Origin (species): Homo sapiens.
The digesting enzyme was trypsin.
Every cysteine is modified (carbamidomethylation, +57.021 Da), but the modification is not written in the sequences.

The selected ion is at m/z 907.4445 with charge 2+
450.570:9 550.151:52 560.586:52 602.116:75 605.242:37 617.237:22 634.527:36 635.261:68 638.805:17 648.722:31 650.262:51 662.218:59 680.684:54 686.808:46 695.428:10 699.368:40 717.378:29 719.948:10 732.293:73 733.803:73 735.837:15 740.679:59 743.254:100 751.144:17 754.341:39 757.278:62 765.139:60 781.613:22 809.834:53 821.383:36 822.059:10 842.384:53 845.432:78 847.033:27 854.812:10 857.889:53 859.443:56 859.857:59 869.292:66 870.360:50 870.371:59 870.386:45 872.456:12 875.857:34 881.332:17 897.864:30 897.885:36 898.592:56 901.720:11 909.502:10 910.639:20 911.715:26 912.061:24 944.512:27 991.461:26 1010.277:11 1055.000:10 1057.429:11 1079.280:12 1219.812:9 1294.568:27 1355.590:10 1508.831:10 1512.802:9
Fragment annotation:
717.378,y(6)+
845.432,y(7)+
944.512,y(8)+
757.278,b(5)+
870.371,b(6)+
699.368,y(6)-H2O+
733.803,b(11)-NH3++
Peptide matches:
1) KY(+79.97)QEQLVQEQELAK (fairly confident, 90%)
Modifications: phosphorylation on Y2; Molecular formula: C76H125N20O29P; Precursor error: +4.7 ppm; Backbone bonds with an ion: 4 of 13; Neutral mass: 1812.874 Da; Residues the ladder does not order: K1-Q5, E9-K14